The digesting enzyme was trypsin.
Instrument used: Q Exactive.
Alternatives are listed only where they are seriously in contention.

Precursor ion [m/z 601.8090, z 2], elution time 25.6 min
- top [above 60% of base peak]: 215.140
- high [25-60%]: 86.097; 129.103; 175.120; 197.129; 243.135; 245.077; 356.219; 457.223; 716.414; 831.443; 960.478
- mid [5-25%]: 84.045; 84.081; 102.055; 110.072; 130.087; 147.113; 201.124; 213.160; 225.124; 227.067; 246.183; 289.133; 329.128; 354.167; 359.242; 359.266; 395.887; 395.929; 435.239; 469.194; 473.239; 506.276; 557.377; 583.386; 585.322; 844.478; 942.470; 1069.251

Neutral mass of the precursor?
By the relation M = (m/z − 1.00728) × 2, M is 1201.603 Da.

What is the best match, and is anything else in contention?
  EIEDLPAC[+57.0215]KK 99%

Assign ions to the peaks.
84.045 E-H2O immonium, 84.081 K-NH3 immonium, 86.097 L/I immonium, 102.055 a1, 129.103 y1-H2O, 130.087 y1-NH3, 147.113 y1, 215.140 a2, 225.124 b2-H2O, 227.067 int. ED-H2O, 243.135 b2, 245.077 int. ED, 289.133 int. C[+57.0215]K, 329.128 int. PAC[+57.0215], 354.167 b3-H2O, 435.239 y3, 457.223 int. PAC[+57.0215]K, 469.194 b4-H2O, 506.276 y4, 716.414 y6, 831.443 y7, 942.470 y8-H2O, 960.478 y8

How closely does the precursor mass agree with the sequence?
The calculated m/z equals 601.8079; accordingly, the error equals +1.8 ppm.